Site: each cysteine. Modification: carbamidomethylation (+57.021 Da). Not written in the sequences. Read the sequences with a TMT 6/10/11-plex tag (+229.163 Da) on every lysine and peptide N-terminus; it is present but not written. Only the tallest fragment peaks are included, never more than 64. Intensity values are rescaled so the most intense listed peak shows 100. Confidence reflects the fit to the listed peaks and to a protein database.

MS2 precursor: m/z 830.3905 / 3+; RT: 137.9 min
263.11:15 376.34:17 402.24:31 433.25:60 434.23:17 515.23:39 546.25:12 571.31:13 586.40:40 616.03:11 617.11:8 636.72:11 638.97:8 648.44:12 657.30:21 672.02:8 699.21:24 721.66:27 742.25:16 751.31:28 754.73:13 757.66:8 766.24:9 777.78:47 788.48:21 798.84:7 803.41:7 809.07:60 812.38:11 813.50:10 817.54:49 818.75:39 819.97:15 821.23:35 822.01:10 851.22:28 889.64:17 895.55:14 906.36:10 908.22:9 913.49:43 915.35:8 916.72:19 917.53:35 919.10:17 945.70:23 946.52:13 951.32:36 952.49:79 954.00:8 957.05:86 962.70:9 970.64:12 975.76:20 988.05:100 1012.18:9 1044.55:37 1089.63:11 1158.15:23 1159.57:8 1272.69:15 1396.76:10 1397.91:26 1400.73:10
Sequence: CCNCTSFLQTAEMAALNIR
Assignment confidence: very strong, 99%
Monoisotopic mass: 2488.1534 Da | Explained intensity: 41% | Bonds covered: 12 of 18 | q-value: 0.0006 | Species: Paratrimastix pyriformis | Order taken from the database: C1-C2, C4-F7, L8-Q9, N17-I18
Peak annotations:
263.11 15 n/a
376.34 17 n/a
402.24 31 y3
433.25 60 n/a
434.23 17 n/a
515.23 39 y4
546.25 12 n/a
571.31 13 n/a
586.40 40 y5
616.03 11 n/a
617.11 8 n/a
636.72 11 n/a
638.97 8 n/a
648.44 12 n/a
657.30 21 y6
672.02 8 n/a
699.21 24 n/a
721.66 27 n/a
742.25 16 n/a
751.31 28 b10 2+
754.73 13 n/a
757.66 8 n/a
766.24 9 n/a
777.78 47 b11-H2O 2+
788.48 21 y7
798.84 7 n/a
803.41 7 n/a
809.07 60 n/a
812.38 11 n/a
813.50 10 n/a
817.54 49 n/a
818.75 39 n/a
819.97 15 n/a
821.23 35 n/a
822.01 10 n/a
851.22 28 b12 2+
889.64 17 n/a
895.55 14 n/a
906.36 10 n/a
908.22 9 n/a
913.49 43 y16 2+
915.35 8 n/a
916.72 19 n/a
917.53 35 y8
919.10 17 n/a
945.70 23 n/a
946.52 13 n/a
951.32 36 n/a
952.49 79 b14 2+
954.00 8 n/a
957.05 86 n/a
962.70 9 n/a
970.64 12 y17 2+
975.76 20 n/a
988.05 100 b15 2+
1012.18 9 n/a
1044.55 37 b16 2+
1089.63 11 y10
1158.15 23 b18 2+
1159.57 8 b7
1272.69 15 n/a
1396.76 10 n/a
1397.91 26 n/a
1400.73 10 b9

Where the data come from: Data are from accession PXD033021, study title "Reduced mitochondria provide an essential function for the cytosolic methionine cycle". Sample: Paratrimastix pyriformis. Experimental condition: material: cells; tmt channels: differential centrifugation subcellular fractions (LOPIT). Proteins were digested with trypsin. Instrument = Orbitrap Fusion; fragmentation = CID. Fragments were measured at unit resolution, so match them within 0.5 m/z.